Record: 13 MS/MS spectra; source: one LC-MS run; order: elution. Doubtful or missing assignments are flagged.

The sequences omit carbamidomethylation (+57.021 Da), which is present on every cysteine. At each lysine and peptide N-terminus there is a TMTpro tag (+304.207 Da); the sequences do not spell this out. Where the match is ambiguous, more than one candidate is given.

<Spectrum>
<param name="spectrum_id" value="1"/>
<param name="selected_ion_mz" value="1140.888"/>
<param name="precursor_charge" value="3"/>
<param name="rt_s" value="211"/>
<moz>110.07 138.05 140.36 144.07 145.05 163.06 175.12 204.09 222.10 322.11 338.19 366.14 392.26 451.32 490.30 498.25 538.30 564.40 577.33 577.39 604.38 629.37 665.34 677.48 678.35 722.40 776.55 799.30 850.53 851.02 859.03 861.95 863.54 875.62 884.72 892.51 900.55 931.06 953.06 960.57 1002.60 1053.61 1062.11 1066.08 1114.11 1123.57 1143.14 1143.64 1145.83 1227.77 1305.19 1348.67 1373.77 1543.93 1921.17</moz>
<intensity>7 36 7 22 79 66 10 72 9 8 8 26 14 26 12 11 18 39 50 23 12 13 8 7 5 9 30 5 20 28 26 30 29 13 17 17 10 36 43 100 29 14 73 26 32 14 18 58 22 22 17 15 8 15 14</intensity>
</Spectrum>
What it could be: {"AN(HexNAc2Hex8)HSGAVVLLK via the M+1 peak": "very likely"}
Modified residues: an N-glycan of composition HexNAc2Hex8 on N2; Backbone bonds with an ion: 6 of 10; Organism: Homo sapiens; Residues whose order the peaks leave open: A1-N2, H3-A6
Marked peaks:
- 110.07: imm(H)
- 138.05: ox HexNAc fragment
- 144.07: ox HexNAc fragment
- 204.09: ox HexNAc
- 366.14: ox HexHexNAc
- 451.32: y1
- 490.30: b2
- 564.40: y2
- 577.33: b9++
- 677.48: y3
- 776.55: y4
- 859.03: Y0++
- 875.62: y5
- 960.57: Y1++
- 1062.11: Y2++
- 1143.14: Y3++
- 1143.64: Y3++ isotope
- 1227.77: y9
- 1305.19: Y5++

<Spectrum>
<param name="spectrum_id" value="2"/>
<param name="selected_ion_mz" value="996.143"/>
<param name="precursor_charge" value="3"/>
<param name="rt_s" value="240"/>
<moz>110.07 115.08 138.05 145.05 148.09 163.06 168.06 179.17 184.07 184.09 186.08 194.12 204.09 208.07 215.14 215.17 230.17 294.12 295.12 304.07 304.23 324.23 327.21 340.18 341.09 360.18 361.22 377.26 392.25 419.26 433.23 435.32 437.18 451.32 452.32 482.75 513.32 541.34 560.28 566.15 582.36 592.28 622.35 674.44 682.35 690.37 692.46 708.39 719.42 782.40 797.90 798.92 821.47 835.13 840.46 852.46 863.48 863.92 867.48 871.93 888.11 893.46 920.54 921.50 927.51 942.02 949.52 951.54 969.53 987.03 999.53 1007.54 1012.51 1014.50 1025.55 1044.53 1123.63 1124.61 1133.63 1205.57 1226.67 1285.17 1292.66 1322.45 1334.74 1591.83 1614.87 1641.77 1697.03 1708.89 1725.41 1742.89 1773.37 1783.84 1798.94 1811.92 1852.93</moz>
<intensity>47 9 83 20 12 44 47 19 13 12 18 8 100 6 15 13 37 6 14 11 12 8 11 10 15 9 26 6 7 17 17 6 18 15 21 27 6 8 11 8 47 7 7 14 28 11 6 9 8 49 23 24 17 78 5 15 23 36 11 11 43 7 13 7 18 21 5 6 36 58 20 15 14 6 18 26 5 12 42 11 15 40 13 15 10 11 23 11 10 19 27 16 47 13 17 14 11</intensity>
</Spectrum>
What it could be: {"N(HexNAc2Hex5)STTLVMHMK": "very likely"}
Modified residues: an N-glycan of composition HexNAc2Hex5 on N1; Backbone bonds with an ion: 7 of 9; Organism: Homo sapiens; Residues whose order the peaks leave open: S2-T4
Marked peaks:
- 110.07: imm(H)
- 138.05: ox HexNAc fragment
- 168.06: ox HexNAc-2H2O
- 186.08: ox HexNAc-H2O
- 204.09: ox HexNAc
- 419.26: b1
- 451.32: y1
- 582.36: y2
- 690.37: b4-H2O
- 708.39: b4
- 719.42: y3
- 821.47: b5
- 888.11: Y5+++
- 920.54: b6
- 949.52: y5
- 987.03: Y1++

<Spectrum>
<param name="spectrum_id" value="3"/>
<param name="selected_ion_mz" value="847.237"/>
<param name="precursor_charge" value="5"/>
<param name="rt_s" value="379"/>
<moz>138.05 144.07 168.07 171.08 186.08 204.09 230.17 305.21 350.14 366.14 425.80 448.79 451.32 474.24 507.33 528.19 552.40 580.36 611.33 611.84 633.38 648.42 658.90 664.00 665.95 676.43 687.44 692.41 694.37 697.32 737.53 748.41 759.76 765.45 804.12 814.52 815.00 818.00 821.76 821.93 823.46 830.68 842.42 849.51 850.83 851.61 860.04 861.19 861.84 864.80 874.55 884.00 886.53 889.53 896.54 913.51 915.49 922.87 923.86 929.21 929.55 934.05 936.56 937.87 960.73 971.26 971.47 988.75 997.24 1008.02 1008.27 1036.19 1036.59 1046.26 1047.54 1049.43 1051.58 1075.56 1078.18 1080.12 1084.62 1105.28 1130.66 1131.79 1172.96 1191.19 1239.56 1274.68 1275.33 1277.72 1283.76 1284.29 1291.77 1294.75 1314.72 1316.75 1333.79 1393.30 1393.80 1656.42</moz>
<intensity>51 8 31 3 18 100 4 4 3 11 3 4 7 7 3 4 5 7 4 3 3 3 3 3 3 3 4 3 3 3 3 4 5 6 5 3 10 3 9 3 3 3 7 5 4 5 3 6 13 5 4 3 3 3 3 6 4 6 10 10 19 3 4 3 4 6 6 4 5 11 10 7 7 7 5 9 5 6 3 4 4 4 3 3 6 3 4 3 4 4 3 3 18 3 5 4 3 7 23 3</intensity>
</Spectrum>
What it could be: {"KIPAINQTITEANEK carrying about 1648 Da of N-glycan of unsettled composition, taking the precursor as the M+2 isotope peak": "very likely"}
Marked peaks:
- 138.05: ox HexNAc fragment
- 144.07: ox HexNAc fragment
- 168.07: ox HexNAc-2H2O
- 186.08: ox HexNAc-H2O
- 204.09: ox HexNAc
- 305.21: cleaved tag
- 366.14: ox HexHexNAc
- 425.80: b2++
- 451.32: y1
- 528.19: ox Hex2HexNAc
- 580.36: y2
- 687.44: b7++
- 737.53: b1
- 748.41: y4-NH3
- 765.45: y4
- 929.21: Y1+++
- 929.55: Y1+++ isotope
- 936.56: b12-NH3++
- 1131.79: b5
- 1291.77: Y0++
- 1393.30: Y1++

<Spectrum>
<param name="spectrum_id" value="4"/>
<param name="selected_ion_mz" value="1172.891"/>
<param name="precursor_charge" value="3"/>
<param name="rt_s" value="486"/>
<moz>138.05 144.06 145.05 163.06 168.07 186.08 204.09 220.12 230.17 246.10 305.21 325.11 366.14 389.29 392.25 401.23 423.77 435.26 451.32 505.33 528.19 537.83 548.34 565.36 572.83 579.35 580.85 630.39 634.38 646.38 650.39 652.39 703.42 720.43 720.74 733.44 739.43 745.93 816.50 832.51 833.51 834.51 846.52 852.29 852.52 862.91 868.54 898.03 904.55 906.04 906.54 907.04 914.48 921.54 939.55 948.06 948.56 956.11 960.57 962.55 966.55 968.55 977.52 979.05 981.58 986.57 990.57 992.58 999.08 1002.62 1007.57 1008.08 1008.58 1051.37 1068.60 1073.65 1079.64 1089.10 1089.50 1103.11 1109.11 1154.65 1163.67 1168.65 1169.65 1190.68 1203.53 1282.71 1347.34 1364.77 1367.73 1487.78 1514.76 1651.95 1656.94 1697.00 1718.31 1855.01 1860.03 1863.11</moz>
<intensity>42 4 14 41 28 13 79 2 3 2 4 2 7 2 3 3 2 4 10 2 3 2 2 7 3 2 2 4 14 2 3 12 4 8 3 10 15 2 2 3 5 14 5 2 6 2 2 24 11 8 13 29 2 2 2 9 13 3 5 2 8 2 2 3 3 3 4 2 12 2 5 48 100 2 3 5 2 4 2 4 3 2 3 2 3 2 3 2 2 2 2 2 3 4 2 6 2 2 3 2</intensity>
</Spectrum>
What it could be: {"SLEVLN(HexNAc2Hex8)LSSNK via the M+2 peak": "very likely"}
Modified residues: an N-glycan of composition HexNAc2Hex8 on N6; Backbone bonds with an ion: 10 of 10; Organism: Homo sapiens; Residues whose order the peaks leave open: none
Marked peaks:
- 138.05: ox HexNAc fragment
- 144.06: ox HexNAc fragment
- 168.07: ox HexNAc-2H2O
- 186.08: ox HexNAc-H2O
- 204.09: ox HexNAc
- 305.21: cleaved tag
- 366.14: ox HexHexNAc
- 392.25: b1
- 451.32: y1
- 505.33: b2
- 528.19: ox Hex2HexNAc
- 548.34: y2-NH3
- 565.36: y2
- 580.85: y8-H2O++
- 634.38: b3
- 652.39: y3
- 733.44: b4
- 739.43: y4
- 834.51: y5-H2O
- 846.52: b5
- 852.52: y5
- 906.54: Y0++
- 907.04: Y0++ isotope
- 948.56: y6-H2O
- 960.57: b6
- 966.55: y6
- 1008.08: Y1++
- 1008.58: Y1++ isotope
- 1073.65: b7
- 1079.64: y7

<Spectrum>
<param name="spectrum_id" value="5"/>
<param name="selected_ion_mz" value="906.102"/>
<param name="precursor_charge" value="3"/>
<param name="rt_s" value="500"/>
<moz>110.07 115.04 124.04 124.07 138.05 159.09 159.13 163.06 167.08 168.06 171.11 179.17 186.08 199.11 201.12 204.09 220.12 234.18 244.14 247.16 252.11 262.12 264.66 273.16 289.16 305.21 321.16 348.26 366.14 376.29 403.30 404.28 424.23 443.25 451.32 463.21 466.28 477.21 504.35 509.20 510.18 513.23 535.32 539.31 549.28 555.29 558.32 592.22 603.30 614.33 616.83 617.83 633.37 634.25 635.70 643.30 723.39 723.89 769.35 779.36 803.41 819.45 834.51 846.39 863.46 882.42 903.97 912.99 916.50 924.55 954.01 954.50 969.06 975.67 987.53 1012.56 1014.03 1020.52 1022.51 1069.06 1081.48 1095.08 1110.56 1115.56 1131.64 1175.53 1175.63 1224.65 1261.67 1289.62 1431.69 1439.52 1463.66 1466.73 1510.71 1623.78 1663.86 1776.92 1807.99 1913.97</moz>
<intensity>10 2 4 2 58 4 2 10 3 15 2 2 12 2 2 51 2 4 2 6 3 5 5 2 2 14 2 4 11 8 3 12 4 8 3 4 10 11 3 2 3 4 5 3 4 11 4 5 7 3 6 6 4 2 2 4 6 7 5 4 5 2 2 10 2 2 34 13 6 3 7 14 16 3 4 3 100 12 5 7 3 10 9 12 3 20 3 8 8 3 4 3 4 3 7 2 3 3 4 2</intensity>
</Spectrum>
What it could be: {"VMN(HexNAc2Hex3)STAISLQWNR": "very likely"}
Modified residues: an N-glycan of composition HexNAc2Hex3 on N3; Backbone bonds with an ion: 8 of 12; Organism: Homo sapiens; Residues whose order the peaks leave open: S4-T5, S8-L9, Q10-W11, N12-R13
Marked peaks:
- 138.05: ox HexNAc fragment
- 159.09: imm(W)
- 168.06: ox HexNAc-2H2O
- 186.08: ox HexNAc-H2O
- 201.12: int(IS)
- 204.09: ox HexNAc
- 289.16: y2
- 305.21: cleaved tag
- 366.14: ox HexHexNAc
- 376.29: a1
- 404.28: b1
- 535.32: b2
- 603.30: y4
- 803.41: y6
- 916.50: y7
- 987.53: y8
- 1014.03: Y1++
- 1115.56: Y2++
- 1175.63: y10

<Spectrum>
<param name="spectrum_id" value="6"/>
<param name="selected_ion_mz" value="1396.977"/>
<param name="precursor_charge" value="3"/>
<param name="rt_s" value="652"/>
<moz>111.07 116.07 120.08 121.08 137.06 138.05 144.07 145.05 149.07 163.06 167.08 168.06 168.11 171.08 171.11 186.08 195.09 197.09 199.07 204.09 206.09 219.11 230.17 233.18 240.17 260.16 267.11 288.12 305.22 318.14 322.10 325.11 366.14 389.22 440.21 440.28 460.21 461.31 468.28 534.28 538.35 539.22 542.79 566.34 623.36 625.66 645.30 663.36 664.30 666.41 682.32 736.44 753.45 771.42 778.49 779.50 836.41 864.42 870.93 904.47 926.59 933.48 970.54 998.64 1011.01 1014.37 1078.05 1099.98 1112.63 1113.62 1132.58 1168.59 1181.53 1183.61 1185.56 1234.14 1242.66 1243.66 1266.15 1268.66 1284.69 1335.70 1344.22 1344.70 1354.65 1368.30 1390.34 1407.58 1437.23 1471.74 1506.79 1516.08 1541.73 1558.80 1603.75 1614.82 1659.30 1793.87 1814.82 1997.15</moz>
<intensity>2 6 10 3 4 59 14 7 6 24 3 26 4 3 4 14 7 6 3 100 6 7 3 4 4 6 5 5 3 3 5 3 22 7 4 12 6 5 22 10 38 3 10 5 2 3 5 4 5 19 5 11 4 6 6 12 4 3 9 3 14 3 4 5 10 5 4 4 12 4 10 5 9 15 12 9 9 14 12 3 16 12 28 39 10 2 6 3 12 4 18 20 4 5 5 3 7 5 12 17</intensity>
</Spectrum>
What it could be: {"YPGIFN(HexNAc2Hex8)STTSDAFLQSK via the M+2 peak": "very likely"}
Modified residues: an N-glycan of composition HexNAc2Hex8 on N6; Backbone bonds with an ion: 5 of 16; Organism: Homo sapiens; Residues whose order the peaks leave open: P2-S10, D11-F13, S16-K17
Marked peaks:
- 120.08: imm(F)
- 138.05: ox HexNAc fragment
- 144.07: ox HexNAc fragment
- 168.06: ox HexNAc-2H2O
- 171.11: int(GI)
- 186.08: ox HexNAc-H2O
- 204.09: ox HexNAc
- 219.11: int(AF)
- 366.14: ox HexHexNAc
- 389.22: int(FLQ)
- 440.28: a1
- 468.28: b1
- 538.35: y2
- 666.41: y3
- 779.50: y4
- 1112.63: y7
- 1242.66: Y0++
- 1268.66: b9-NH3
- 1344.22: Y1++
- 1541.73: b12-NH3

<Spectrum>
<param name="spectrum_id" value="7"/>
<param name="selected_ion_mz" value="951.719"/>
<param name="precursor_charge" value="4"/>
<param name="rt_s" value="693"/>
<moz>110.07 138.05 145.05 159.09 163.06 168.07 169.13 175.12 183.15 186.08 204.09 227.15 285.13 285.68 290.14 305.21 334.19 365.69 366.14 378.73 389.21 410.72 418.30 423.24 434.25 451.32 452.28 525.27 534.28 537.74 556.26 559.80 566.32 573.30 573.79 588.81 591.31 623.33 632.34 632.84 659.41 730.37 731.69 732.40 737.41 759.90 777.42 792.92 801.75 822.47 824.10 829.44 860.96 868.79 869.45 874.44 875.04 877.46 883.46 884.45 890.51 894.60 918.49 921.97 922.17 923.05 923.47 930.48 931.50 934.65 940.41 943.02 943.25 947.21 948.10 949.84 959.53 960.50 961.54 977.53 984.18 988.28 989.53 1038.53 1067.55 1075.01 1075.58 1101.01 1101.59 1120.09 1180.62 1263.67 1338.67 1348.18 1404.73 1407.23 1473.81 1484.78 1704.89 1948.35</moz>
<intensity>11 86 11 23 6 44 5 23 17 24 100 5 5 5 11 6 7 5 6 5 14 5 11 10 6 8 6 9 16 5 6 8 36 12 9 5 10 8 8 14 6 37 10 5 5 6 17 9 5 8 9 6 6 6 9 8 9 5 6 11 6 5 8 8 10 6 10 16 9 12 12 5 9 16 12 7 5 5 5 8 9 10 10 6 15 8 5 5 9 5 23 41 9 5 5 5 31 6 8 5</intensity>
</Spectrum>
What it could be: {"FNPN(HexNAc2Hex3Fuc1)ISWQPIPVHTVPITEDR via the M+1 peak": "very likely"}
Modified residues: an N-glycan of composition HexNAc2Hex3Fuc1 on N4; Backbone bonds with an ion: 13 of 20; Organism: Homo sapiens; Residues whose order the peaks leave open: P3-N4, W7-Q8, P9-I10, P11-V12, P16-E19
Marked peaks:
- 110.07: imm(H)
- 138.05: ox HexNAc fragment
- 159.09: imm(W)
- 168.07: ox HexNAc-2H2O
- 175.12: y1
- 186.08: ox HexNAc-H2O
- 204.09: ox HexNAc
- 290.14: y2
- 305.21: cleaved tag
- 334.19: int(PVH)
- 365.69: y6++
- 366.14: ox HexHexNAc
- 452.28: b1
- 525.27: y9-H2O++
- 534.28: y9++
- 556.26: int(PITED)
- 566.32: b2
- 623.33: y11-H2O++
- 632.34: y11++
- 632.84: y11++ isotope
- 730.37: y6
- 737.41: y13++
- 777.42: b4
- 792.92: y14-NH3++
- 829.44: y7
- 874.44: Y4++++
- 890.51: b5
- 922.17: Y0+++
- 930.48: y8
- 959.53: b6-H2O
- 960.50: b6-NH3
- 977.53: b6
- 1038.53: Y1+Fuc+++
- 1067.55: y9
- 1263.67: y11
- 1473.81: y13
- 1484.78: b10-NH3

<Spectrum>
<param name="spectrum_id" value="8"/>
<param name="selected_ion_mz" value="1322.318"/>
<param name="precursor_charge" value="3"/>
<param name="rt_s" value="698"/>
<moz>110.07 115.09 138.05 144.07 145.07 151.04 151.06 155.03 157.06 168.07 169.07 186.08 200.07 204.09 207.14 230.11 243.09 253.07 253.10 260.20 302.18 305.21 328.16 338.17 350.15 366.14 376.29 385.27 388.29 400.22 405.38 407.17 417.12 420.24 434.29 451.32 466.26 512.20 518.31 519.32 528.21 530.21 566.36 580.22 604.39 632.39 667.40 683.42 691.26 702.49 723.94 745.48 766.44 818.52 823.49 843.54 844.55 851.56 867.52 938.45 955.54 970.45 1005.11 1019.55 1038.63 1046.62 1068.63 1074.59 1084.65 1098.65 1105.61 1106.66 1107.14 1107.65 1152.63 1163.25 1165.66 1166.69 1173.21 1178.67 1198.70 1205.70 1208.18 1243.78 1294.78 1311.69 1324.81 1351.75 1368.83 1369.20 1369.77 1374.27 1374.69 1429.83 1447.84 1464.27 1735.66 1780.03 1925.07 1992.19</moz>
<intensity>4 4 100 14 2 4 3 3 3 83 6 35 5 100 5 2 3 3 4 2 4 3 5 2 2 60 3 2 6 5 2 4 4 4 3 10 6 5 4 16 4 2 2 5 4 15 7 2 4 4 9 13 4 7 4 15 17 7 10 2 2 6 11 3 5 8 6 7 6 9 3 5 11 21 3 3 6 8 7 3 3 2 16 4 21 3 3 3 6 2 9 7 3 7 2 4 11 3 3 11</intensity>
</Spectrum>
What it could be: {"VDIIVANLTVTDK plus an N-glycan near 1956 Da; its composition is open": "very likely"}
Marked peaks:
- 138.05: ox HexNAc fragment
- 144.07: ox HexNAc fragment
- 145.07: ox HexNAc fragment isotope
- 168.07: ox HexNAc-2H2O
- 186.08: ox HexNAc-H2O
- 204.09: ox HexNAc
- 305.21: cleaved tag
- 366.14: ox HexHexNAc
- 376.29: a1
- 434.29: y1-NH3
- 451.32: y1
- 512.20: ox HexHexNAcFuc
- 519.32: b2
- 566.36: y2
- 604.39: a3
- 632.39: b3
- 667.40: y3
- 745.48: b4
- 844.55: b5
- 867.52: y5
- 1005.11: Y0++
- 1106.66: Y1++
- 1165.66: y8
- 1208.18: Y2++
- 1243.78: b9
- 1324.81: b10-H2O

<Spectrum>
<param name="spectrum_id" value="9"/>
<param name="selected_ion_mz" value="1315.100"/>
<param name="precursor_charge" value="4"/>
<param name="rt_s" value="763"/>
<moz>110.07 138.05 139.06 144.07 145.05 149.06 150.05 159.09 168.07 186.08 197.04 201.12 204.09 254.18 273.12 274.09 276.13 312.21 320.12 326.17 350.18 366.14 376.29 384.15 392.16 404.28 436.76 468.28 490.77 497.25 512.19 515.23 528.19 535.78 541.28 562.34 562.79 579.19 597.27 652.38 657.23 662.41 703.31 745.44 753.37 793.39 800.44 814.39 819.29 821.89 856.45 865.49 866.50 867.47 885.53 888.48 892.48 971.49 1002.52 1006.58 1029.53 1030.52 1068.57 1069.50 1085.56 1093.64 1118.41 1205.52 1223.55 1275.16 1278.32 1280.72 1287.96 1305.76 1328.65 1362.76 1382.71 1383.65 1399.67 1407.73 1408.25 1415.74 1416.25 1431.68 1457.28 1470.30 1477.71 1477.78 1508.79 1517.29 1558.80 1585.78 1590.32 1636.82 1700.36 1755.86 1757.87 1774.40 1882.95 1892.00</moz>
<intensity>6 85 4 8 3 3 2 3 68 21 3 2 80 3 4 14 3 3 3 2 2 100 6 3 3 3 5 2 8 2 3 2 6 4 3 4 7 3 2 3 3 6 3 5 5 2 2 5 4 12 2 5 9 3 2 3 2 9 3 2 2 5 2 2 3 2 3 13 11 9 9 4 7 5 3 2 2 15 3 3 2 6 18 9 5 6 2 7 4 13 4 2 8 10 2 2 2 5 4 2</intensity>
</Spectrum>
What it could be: {"VMYTTQGGGEAWGISVLNPN(HexNAc5Hex6Fuc1NeuAc1)K via the M+2 peak": "very likely"}
Modified residues: an N-glycan of composition HexNAc5Hex6Fuc1NeuAc1 on N20; Backbone bonds with an ion: 7 of 20; Organism: Homo sapiens; Residues whose order the peaks leave open: M2-G7, G8-E10, G13-I14, S15-N18, P19-K21
Marked peaks:
- 138.05: ox HexNAc fragment
- 144.07: ox HexNAc fragment
- 159.09: imm(W)
- 168.07: ox HexNAc-2H2O
- 186.08: ox HexNAc-H2O
- 201.12: int(IS)
- 204.09: ox HexNAc
- 274.09: ox NeuAc-H2O
- 366.14: ox HexHexNAc
- 376.29: a1
- 404.28: b1
- 436.76: y5-NH3++
- 512.19: ox HexHexNAcFuc
- 528.19: ox Hex2HexNAc
- 657.23: ox HexHexNAcNeuAc
- 662.41: y3
- 1085.56: b7
- 1328.65: b10
- 1399.67: b11
- 1415.74: Y0++
- 1416.25: Y0++ isotope
- 1517.29: Y1++
- 1585.78: b12
- 1590.32: Y1+Fuc++
- 1755.86: b14

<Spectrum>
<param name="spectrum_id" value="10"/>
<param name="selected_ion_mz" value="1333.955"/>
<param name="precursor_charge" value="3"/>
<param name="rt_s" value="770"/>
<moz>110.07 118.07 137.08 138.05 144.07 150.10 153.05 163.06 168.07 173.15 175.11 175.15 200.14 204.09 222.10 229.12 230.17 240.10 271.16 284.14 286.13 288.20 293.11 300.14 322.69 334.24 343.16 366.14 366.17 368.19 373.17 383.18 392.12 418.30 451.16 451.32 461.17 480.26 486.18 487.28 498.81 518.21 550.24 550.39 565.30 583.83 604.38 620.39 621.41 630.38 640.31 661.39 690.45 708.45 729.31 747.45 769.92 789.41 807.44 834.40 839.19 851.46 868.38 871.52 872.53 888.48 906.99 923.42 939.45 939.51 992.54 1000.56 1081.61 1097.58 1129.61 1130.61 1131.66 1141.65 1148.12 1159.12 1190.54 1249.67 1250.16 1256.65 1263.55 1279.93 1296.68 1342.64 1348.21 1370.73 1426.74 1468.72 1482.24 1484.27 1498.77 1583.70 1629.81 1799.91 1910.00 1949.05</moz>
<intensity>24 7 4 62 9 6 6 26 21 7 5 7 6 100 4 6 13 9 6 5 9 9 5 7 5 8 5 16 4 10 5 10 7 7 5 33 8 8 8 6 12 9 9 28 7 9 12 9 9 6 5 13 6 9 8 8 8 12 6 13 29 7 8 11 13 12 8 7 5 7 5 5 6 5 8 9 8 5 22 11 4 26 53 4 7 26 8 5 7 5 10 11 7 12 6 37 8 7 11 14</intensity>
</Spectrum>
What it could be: {"LWN(HexNAc2Hex8)STFLEEYSAVK via the M+2 peak": "very likely"}
Modified residues: an N-glycan of composition HexNAc2Hex8 on N3; Backbone bonds with an ion: 9 of 13; Organism: Homo sapiens; Residues whose order the peaks leave open: S4-L7, S11-A12
Marked peaks:
- 138.05: ox HexNAc fragment
- 144.07: ox HexNAc fragment
- 168.07: ox HexNAc-2H2O
- 204.09: ox HexNAc
- 366.14: ox HexHexNAc
- 418.30: b1
- 451.32: y1
- 550.39: y2
- 565.30: y7++
- 604.38: b2
- 690.45: y4-H2O
- 708.45: y4
- 789.41: y11++
- 871.52: y5
- 872.53: y5 isotope
- 888.48: b5-H2O
- 1000.56: y6
- 1129.61: y7
- 1148.12: Y0++
- 1249.67: Y1++
- 1250.16: Y1++ isotope

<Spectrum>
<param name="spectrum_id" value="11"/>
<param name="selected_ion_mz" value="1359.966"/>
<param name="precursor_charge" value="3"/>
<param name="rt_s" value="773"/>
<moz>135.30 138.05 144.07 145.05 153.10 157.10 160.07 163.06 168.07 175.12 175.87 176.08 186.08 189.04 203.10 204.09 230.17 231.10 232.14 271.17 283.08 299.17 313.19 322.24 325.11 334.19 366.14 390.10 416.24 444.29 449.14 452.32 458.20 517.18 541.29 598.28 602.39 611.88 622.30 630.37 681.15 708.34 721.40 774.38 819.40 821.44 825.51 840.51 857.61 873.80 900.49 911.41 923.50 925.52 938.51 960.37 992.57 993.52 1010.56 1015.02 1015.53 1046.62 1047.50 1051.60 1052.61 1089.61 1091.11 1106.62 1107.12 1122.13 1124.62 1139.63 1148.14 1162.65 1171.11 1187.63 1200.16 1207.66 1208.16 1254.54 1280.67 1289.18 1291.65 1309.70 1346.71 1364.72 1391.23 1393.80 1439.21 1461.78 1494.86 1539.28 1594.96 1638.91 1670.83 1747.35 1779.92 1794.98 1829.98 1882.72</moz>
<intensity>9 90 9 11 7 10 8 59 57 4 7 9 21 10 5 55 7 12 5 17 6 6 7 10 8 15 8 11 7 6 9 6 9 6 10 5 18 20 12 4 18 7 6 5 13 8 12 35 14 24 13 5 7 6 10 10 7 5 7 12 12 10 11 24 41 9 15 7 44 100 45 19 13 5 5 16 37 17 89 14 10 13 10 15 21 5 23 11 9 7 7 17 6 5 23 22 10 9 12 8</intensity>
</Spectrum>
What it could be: {"N(HexNAc2Hex9)VTTVLNDPNPIWLVGR via the M+1 peak": "very likely"}
Modified residues: an N-glycan of composition HexNAc2Hex9 on N1; Backbone bonds with an ion: 8 of 16; Organism: Homo sapiens; Residues whose order the peaks leave open: N1-L6, P9-N10, P11-I12, L14-V15
Marked peaks:
- 138.05: ox HexNAc fragment
- 144.07: ox HexNAc fragment
- 168.07: ox HexNAc-2H2O
- 175.12: y1
- 186.08: ox HexNAc-H2O
- 204.09: ox HexNAc
- 232.14: y2
- 366.14: ox HexHexNAc
- 444.29: y4
- 630.37: y5
- 721.40: int(PNPIWL)
- 840.51: y7
- 1046.62: b7
- 1051.60: y9
- 1052.61: y9 isotope
- 1106.62: Y0++
- 1107.12: Y0++ isotope
- 1208.16: Y1++
- 1280.67: y11
- 1309.70: Y2++

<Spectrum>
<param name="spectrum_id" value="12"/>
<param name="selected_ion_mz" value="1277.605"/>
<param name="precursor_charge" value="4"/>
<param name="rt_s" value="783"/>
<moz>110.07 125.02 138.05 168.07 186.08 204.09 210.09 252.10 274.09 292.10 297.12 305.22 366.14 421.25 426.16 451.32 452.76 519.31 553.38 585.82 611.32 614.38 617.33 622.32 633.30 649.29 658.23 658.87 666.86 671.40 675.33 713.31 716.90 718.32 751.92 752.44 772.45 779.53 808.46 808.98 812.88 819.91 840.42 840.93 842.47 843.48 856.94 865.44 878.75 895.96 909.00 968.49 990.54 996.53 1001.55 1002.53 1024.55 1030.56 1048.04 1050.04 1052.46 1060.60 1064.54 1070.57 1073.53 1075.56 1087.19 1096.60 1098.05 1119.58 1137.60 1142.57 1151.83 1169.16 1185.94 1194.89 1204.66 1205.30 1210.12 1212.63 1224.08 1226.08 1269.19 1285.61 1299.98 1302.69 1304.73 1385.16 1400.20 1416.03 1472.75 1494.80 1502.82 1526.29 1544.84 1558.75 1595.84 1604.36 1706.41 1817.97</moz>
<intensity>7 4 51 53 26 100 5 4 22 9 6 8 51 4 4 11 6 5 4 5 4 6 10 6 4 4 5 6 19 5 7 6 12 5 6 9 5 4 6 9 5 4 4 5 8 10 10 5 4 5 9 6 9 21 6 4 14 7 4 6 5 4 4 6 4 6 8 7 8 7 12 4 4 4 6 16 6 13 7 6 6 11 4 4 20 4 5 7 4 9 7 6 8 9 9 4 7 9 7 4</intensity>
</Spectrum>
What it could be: {"YIITWDHVVALSNESTVTGYK, glycosylated (about 2102 Da of glycan, composition uncertain), taking the precursor as the M+1 isotope peak": "very likely"}
Marked peaks:
- 110.07: imm(H)
- 138.05: ox HexNAc fragment
- 168.07: ox HexNAc-2H2O
- 186.08: ox HexNAc-H2O
- 204.09: ox HexNAc
- 366.14: ox HexHexNAc
- 451.32: y1
- 553.38: a2
- 585.82: y8-H2O++
- 614.38: y2
- 617.33: b7++
- 666.86: b8++
- 671.40: y3
- 751.92: b10++
- 772.45: y4
- 808.46: b11++
- 909.00: b13++
- 1096.60: b6
- 1137.60: Y2+++
- 1212.63: y19++
- 1269.19: y20++
- 1302.69: y9
- 1502.82: b10
- 1604.36: Y1++

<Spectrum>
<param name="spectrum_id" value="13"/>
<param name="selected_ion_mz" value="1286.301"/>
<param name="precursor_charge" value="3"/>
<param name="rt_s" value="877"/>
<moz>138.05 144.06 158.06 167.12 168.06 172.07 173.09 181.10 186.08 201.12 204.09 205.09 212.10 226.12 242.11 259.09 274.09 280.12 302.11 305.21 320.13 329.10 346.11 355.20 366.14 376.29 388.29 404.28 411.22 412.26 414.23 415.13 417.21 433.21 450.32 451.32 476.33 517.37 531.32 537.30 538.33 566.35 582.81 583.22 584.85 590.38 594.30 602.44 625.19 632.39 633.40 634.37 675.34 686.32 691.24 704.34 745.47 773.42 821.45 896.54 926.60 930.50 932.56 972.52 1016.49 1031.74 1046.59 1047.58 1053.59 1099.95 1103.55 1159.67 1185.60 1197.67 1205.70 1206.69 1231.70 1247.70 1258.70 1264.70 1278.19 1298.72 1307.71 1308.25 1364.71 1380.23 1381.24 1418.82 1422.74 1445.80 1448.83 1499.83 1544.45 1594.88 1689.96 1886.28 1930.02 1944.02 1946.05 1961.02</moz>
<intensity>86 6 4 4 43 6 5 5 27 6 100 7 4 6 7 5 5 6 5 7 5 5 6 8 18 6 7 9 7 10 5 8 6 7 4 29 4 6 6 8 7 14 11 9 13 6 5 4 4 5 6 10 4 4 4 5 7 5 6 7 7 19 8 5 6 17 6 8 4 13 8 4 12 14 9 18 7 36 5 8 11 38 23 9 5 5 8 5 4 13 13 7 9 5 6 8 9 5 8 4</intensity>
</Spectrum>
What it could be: no confident match

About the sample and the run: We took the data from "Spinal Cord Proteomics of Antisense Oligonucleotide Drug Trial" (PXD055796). The sample comes from Homo sapiens. Sample details: run type: fraction series; material: spinal cord tissue; extract: high-pH reversed-phase peptide fraction; fraction: 06. Digestion enzyme: trypsin. The peptide ions were fragmented by HCD; the mass spectrometer was Orbitrap Astral.